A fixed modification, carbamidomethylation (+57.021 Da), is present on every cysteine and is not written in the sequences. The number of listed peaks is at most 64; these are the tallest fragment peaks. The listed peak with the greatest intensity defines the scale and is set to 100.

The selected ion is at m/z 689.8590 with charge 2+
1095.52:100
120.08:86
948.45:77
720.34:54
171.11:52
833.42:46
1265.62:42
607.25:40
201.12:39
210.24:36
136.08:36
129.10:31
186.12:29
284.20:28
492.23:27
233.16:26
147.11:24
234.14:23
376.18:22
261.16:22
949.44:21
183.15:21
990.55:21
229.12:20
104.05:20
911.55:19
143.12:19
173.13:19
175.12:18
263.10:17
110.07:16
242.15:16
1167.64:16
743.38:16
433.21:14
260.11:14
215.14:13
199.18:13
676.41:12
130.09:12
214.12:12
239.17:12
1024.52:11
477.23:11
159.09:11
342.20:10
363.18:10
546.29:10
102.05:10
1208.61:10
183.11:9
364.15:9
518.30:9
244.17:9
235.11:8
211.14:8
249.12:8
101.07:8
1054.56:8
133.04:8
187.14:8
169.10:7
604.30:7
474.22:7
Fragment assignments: 102.05 = imm E, 120.08 = imm F, 129.10 = y1-18, 130.09 = y1-17, 143.12 = a2, 147.11 = y1, 171.11 = b2, 201.12 = int. DI-28, 229.12 = int. DI, 233.16 = int. IF-28, 234.14 = y2, 235.11 = int. FD-28, 261.16 = int. IF, 263.10 = int. FD, 284.20 = b3, 342.20 = int. DIL, 363.18 = y3, 376.18 = int. IFD, 433.21 = int. GIFD, 474.22 = y4-18, 492.23 = y4, 518.30 = a5, 546.29 = b5, 607.25 = y5, 720.34 = y6, 833.42 = y7, 948.45 = y8, 1095.52 = y9, 1208.61 = y10, 1265.62 = y11
Candidates:
- IGIFDILDEESK 99%
Mods: none | Mass error: +0.5 ppm | Explained intensity: 64% | Bond coverage: 11 of 11 | Protein match: Unconventional myosin-VI-like isoform X1 (LOC116306798, A0A6P8J413) | Stretches of unproven order: none

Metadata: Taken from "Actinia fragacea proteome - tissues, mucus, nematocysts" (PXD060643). The sample derives from Actinia fragacea. Sample conditions: material: nematocysts; extract: SDT buffer protein extract, trypsin digest. The proteins had been digested by trypsin. MS used: Q Exactive HF.